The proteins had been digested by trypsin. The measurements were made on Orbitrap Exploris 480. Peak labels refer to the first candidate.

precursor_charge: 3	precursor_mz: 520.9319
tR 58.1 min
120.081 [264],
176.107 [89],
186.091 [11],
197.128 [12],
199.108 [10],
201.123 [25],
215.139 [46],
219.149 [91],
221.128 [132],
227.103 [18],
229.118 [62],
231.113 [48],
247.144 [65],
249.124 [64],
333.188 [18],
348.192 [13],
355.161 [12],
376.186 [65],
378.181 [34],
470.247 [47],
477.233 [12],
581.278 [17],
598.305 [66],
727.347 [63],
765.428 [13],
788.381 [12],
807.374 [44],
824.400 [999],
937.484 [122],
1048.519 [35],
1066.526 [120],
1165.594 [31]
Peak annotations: 333.188 -> y3 +ASR; 470.247 -> y4 +H; 598.305 -> y5 +Q; 727.347 -> y6 +E; 824.400 -> y7 +P; 937.484 -> y8 +I; 1066.526 -> y9 +E; 1165.594 -> y10 +V; 249.124 -> b2 +FT; 581.278 -> y5-NH3; 807.374 -> y7-NH3; 1048.519 -> y9-H2O; 231.113 -> b2-H2O; 378.181 -> b3-H2O; 221.128 -> a2; 199.108 -> PE-CO internal; 201.123 -> VE-CO internal; 219.149 -> FV-CO internal; 227.103 -> PE internal; 229.118 -> VE internal; 247.144 -> FV internal; 348.192 -> TFV internal; 355.161 -> PEQ internal; 376.186 -> FVE internal; 477.233 -> TFVE internal; 120.081 -> F immonium
Matches:
1. FTFVEIPEQHASR [very strong]
Mods: none
Elemental formula: C71H105N19O21
Calculated monoisotopic mass: 1559.7732 Da
Mass error: +0.4 ppm
Explained intensity: 93%
Cleavages seen: 9 of 12
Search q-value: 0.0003
Observed mass: 1559.774 Da